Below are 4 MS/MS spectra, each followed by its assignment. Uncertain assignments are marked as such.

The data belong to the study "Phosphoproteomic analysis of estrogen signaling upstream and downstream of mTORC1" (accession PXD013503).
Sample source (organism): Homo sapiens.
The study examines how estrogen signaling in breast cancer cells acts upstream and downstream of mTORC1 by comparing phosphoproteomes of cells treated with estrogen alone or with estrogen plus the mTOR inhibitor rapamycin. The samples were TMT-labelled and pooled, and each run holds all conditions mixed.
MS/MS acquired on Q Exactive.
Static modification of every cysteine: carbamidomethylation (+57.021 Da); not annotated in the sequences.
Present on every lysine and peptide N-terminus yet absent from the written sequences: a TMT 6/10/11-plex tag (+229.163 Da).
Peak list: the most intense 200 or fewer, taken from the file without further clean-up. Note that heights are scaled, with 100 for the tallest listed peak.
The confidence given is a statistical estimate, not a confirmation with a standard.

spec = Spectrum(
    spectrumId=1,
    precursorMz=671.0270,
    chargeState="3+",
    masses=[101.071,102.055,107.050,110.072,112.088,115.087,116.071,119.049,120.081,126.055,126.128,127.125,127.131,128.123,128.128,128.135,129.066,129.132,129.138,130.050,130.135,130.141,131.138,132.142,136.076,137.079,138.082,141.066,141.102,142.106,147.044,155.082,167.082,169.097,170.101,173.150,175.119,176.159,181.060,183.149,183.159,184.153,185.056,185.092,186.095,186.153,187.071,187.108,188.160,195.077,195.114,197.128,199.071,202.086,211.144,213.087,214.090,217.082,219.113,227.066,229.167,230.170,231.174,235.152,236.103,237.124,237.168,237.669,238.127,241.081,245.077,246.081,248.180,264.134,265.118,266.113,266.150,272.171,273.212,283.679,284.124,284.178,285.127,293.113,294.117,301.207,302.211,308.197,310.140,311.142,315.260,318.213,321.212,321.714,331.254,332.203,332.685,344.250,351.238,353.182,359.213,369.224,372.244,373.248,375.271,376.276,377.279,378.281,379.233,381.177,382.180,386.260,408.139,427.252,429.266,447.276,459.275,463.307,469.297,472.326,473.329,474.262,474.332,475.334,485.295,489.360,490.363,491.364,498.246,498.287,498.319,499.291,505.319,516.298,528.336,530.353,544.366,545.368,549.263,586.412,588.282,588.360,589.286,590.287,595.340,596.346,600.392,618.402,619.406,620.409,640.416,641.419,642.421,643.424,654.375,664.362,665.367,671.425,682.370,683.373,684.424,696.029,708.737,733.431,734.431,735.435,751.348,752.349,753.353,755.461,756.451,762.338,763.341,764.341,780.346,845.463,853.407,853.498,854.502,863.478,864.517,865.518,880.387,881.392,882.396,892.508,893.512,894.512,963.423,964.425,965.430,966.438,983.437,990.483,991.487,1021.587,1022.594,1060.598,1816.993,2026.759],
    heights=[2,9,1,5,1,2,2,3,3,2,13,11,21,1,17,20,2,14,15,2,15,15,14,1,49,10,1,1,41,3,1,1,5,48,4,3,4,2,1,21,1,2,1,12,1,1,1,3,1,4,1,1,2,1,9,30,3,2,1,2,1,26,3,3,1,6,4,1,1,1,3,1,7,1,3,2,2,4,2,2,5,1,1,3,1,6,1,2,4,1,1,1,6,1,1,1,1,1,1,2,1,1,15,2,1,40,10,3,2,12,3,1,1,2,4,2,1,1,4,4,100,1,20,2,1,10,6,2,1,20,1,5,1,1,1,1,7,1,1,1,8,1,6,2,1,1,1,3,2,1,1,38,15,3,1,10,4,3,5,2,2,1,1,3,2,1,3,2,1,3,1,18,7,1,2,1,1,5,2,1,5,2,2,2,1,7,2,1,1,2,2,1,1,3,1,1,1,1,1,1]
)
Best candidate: AAGS(+79.97)PSPLPAPDPAPK
Posterior probability: 60%
Also possible: AAGSPS(+79.97)PLPAPDPAPK (40%)
The fragments leave the site open.
Marked peaks, taking the likeliest candidate: 101.07 [int(AG-CO)], 126.13 [reporter], 127.13 [reporter], 127.13 [reporter], 128.12 [reporter], 128.13 [reporter], 128.14 [reporter], 129.07 [int(AG)], 129.13 [reporter], 129.14 [reporter], 130.14 [reporter], 130.14 [reporter], 131.14 [reporter], 132.14 [reporter 13C], 141.10 [int(PA-CO)], 142.11 [int(PA-CO) 13C], 167.08 [int(PS-H2O)], 169.10 [int(PA)], 170.10 [int(PA) 13C], 183.15 [int(PL-CO)], 184.15 [int(PL-CO) 13C], 185.09 [int(PS)], 186.10 [int(PS) 13C], 211.14 [int(PL)], 213.09 [int(PD)], 214.09 [int(PD) 13C], 230.17 [intact tag], 231.17 [intact tag 13C], 237.17 [y2^2], 237.67 [y2^2 13C], 266.15 [int(PAP)], 273.21 [a1], 284.12 [int(APD)], 285.13 [int(APD) 13C], 301.21 [b1], 302.21 [b1 13C], 308.20 [int(PLP)], 310.14 [int(PDP)], 311.14 [int(PDP) 13C], 321.21 [y4^2], 321.71 [y4^2 13C], 344.25 [a2], 372.24 [b2], 373.25 [b2 13C], 376.28 [y1], 377.28 [y1 13C], 378.28 [y1 13C2], 379.23 [int(PLPA)], 381.18 [int(PAPD)], 382.18 [int(PAPD) 13C], 427.25 [y6^2], 429.27 [b3], 473.33 [y2], 474.33 [y2 13C], 475.33 [y2 13C2], 498.29 [b4-H3PO4], 499.29 [b4-H3PO4 13C], 544.37 [y3], 545.37 [y3 13C], 549.26 [int(PAPDPA)], 595.34 [b5-H3PO4], 596.35 [b5-H3PO4 13C], 641.42 [y4], 642.42 [y4 13C], 643.42 [y4 13C2], 682.37 [b6-H3PO4], 683.37 [b6-H3PO4 13C], 752.35 [a6], 753.35 [a6 13C], 756.45 [y5], 762.34 [b6-H2O], 763.34 [b6-H2O 13C], 764.34 [b6-H2O 13C2], 780.35 [b6], 853.50 [y6], 854.50 [y6 13C], 892.51 [b8-H3PO4], 893.51 [b8-H3PO4 13C], 894.51 [b8-H3PO4 13C2], 990.48 [b8], 991.49 [b8 13C], 1021.59 [y8], 1022.59 [y8 13C], 1060.60 [b10-H3PO4]

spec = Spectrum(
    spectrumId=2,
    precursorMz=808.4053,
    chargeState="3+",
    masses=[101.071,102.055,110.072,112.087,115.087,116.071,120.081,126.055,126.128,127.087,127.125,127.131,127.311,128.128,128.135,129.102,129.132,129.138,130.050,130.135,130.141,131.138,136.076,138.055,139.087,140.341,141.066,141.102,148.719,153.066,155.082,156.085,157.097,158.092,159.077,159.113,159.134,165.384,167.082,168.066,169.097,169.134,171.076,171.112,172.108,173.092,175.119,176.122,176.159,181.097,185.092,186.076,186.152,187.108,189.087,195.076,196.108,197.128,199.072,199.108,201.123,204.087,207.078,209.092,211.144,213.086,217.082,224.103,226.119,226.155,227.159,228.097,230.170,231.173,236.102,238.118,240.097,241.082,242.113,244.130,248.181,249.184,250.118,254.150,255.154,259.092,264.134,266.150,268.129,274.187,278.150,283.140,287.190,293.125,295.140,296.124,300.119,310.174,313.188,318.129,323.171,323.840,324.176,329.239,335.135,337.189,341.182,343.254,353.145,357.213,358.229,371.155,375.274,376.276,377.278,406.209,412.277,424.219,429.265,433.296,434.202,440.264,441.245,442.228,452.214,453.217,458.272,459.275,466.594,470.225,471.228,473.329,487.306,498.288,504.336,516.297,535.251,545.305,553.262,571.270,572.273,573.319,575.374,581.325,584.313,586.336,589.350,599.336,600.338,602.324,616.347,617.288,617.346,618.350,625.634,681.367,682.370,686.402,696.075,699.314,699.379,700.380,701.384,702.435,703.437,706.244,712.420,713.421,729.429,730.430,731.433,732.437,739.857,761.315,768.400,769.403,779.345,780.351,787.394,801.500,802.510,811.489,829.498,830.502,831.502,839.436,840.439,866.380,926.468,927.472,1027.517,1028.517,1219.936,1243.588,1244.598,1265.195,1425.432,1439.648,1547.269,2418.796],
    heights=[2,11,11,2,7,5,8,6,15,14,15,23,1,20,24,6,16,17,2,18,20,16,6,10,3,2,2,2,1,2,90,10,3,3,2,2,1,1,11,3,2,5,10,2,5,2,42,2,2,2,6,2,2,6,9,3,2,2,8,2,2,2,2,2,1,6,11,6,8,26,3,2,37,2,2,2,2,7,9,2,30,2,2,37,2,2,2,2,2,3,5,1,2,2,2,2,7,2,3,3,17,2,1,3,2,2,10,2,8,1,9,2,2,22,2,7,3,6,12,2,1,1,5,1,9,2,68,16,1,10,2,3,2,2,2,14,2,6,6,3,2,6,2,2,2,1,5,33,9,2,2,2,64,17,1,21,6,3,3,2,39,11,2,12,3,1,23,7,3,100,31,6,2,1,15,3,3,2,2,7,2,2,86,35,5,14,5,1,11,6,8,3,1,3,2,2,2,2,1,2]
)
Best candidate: GAASTLVPGVSETSAS(+79.97)PGSPSVR
Posterior probability: 98%
Also possible: none close
Marked peaks: 102.06 [imm(E)], 112.09 [imm(R-NH3)], 126.13 [reporter], 127.09 [int(PG-CO)], 127.13 [reporter], 127.13 [reporter], 128.13 [reporter], 128.14 [reporter], 129.10 [int(GV-CO)], 129.13 [reporter], 129.14 [reporter], 130.14 [reporter], 130.14 [reporter], 131.14 [reporter], 141.07 [int(AS-H2O)], 155.08 [int(PG)], 156.09 [int(PG) 13C], 157.10 [int(GV)], 158.09 [y1-NH3], 159.08 [int(AS)], 159.11 [int(VS-CO)], 167.08 [int(SP-H2O)], 169.10 [int(VS-H2O)], 169.13 [int(VP-CO)], 171.08 [int(ST-H2O)], 172.11 [y3-H2O^2], 175.12 [y1], 176.12 [y1 13C], 185.09 [int(SP)], 187.11 [int(VS)], 189.09 [int(ST)], 197.13 [int(VP)], 199.07 [int(SE-H2O)], 217.08 [int(SE)], 224.10 [int(PGS-H2O)], 226.12 [int(GVS-H2O)], 230.17 [intact tag], 231.17 [intact tag 13C], 242.11 [int(PGS)], 244.13 [int(GVS)], 254.15 [int(VPG)], 255.15 [int(VPG) 13C], 274.19 [y2], 287.19 [b1], 300.12 [int(SET-H2O)], 318.13 [int(SET)], 341.18 [int(PGVS)], 358.23 [b2], 429.27 [b3], 440.26 [y4-H2O], 441.25 [y4-NH3], 458.27 [y4], 459.28 [y4 13C], 470.23 [int(PGVSE)], 471.23 [int(PGVSE) 13C], 498.29 [b4-H2O], 516.30 [b4], 545.31 [y5], 571.27 [int(PGVSET)], 572.27 [int(PGVSET) 13C], 584.31 [y6-H2O], 589.35 [a5], 599.34 [b5-H2O], 600.34 [b5-H2O 13C], 602.32 [y6], 617.35 [b5], 618.35 [b5 13C], 681.37 [y7-H2O], 682.37 [y7-H2O 13C], 699.38 [y7], 700.38 [y7 13C], 701.38 [y7 13C2], 702.44 [a6], 703.44 [a6 13C], 712.42 [b6-H2O], 713.42 [b6-H2O 13C], 730.43 [b6], 731.43 [b6 13C], 732.44 [b6 13C2], 768.40 [y8-H3PO4], 769.40 [y8-H3PO4 13C], 801.50 [a7], 802.51 [a7 13C], 811.49 [b7-H2O], 829.50 [b7], 830.50 [b7 13C], 831.50 [b7 13C2], 839.44 [y9-H3PO4], 840.44 [y9-H3PO4 13C], 866.38 [y8], 926.47 [y10-H3PO4], 927.47 [y10-H3PO4 13C], 1027.52 [y11-H3PO4], 1028.52 [y11-H3PO4 13C], 1243.59 [y13-H3PO4], 1244.60 [y13-H3PO4 13C]

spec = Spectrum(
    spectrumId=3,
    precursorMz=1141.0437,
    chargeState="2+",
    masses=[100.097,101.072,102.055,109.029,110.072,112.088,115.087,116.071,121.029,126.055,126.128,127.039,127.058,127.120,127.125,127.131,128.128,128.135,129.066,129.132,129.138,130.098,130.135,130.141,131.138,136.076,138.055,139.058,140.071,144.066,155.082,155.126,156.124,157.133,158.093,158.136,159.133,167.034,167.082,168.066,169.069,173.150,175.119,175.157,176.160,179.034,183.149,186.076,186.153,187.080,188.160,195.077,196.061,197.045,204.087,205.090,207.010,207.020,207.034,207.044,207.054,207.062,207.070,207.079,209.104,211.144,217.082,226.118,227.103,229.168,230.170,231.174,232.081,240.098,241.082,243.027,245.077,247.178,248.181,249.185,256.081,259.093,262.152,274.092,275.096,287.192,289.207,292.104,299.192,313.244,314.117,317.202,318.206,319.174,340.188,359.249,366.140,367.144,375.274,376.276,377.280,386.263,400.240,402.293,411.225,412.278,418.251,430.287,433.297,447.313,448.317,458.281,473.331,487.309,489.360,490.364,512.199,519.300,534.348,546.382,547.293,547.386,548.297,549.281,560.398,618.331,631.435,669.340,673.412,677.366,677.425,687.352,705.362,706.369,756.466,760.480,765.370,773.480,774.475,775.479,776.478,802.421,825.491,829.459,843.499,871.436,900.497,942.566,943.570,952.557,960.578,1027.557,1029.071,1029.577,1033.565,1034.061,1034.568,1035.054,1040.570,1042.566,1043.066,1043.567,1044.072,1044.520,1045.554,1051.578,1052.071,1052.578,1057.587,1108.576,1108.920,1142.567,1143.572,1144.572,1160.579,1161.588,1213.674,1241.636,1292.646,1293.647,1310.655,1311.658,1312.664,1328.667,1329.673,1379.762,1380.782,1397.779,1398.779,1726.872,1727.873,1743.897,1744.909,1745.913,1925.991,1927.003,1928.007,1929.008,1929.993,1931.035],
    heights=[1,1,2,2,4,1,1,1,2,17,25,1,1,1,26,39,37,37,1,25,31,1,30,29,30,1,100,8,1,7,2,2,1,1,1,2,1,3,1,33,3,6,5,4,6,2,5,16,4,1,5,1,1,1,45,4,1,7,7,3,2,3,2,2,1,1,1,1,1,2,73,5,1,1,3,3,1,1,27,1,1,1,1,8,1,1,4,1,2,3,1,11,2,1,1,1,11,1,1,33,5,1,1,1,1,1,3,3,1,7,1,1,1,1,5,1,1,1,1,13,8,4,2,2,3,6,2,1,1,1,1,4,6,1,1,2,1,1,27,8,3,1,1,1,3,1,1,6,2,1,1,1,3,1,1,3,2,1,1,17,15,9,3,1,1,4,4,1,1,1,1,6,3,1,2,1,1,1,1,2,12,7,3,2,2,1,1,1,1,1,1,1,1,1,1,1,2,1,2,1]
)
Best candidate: unknown

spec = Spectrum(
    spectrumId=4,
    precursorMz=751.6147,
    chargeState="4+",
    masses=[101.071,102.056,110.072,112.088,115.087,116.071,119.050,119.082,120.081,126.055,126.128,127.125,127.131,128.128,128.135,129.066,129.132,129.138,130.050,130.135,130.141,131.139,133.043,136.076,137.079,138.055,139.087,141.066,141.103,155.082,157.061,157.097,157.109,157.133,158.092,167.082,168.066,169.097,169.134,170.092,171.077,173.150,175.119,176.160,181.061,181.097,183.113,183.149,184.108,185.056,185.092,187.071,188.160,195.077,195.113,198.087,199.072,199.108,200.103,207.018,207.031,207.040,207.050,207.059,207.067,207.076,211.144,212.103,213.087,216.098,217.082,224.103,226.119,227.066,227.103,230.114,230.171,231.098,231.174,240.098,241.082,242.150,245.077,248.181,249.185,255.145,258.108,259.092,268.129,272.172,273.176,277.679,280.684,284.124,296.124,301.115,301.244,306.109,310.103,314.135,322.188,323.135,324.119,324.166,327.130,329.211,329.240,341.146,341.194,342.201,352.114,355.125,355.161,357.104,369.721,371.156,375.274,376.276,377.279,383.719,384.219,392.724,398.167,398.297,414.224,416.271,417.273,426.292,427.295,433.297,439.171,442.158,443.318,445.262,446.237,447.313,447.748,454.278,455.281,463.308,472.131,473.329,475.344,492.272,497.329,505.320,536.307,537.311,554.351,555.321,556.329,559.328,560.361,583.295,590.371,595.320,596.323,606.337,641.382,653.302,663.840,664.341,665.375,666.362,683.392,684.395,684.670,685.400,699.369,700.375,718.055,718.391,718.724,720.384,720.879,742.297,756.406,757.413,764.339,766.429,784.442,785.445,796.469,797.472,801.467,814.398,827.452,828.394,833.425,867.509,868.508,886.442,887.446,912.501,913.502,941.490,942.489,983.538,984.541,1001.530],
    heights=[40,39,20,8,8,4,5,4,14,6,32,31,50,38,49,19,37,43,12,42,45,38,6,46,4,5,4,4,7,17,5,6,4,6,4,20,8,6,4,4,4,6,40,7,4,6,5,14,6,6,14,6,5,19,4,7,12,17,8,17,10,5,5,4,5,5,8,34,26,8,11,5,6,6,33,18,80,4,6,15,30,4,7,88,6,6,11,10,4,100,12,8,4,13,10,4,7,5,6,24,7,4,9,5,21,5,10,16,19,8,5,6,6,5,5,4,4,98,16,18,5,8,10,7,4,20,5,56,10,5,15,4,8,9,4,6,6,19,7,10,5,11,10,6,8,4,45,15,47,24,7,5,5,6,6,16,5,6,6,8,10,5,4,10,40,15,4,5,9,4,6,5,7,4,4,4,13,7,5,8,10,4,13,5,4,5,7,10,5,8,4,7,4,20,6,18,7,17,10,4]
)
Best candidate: PVQETQAPESPGENSEQALQTLS(+79.97)PR at M+1
Posterior probability: 98%
Also possible: none close
Marked peaks: 101.07 [imm(Q)], 102.06 [imm(E)], 112.09 [imm(R-NH3)], 126.13 [reporter], 127.13 [reporter], 127.13 [reporter], 128.13 [reporter], 128.14 [reporter], 129.13 [reporter], 129.14 [reporter], 130.14 [reporter], 130.14 [reporter], 131.14 [reporter], 157.11 [y1-H2O], 158.09 [y1-NH3], 175.12 [y1], 230.17 [intact tag], 231.17 [intact tag 13C], 255.15 [y2-NH3], 272.17 [y2], 273.18 [y2 13C], 284.12 [int(PGE)], 296.12 [int(PES-H2O)], 301.12 [int(GEN)], 314.14 [int(PES)], 341.19 [y3-H3PO4], 342.20 [y3-H3PO4 13C], 371.16 [int(ESPG)], 398.17 [int(PGEN)], 398.30 [a2], 426.29 [b2], 427.30 [b2 13C], 439.17 [y3], 454.28 [y4-H3PO4], 455.28 [y4-H3PO4 13C], 554.35 [b3], 555.32 [y5-H3PO4], 556.33 [y5-H3PO4 13C], 653.30 [y5], 666.36 [b4-NH3], 683.39 [b4], 684.40 [b4 13C], 685.40 [b4 13C2], 764.34 [y6-NH3], 766.43 [b5-H2O], 784.44 [b5], 785.45 [b5 13C], 796.47 [y7-H3PO4], 797.47 [y7-H3PO4 13C], 867.51 [y8-H3PO4], 868.51 [y8-H3PO4 13C], 912.50 [b6], 913.50 [b6 13C], 983.54 [b7], 984.54 [b7 13C]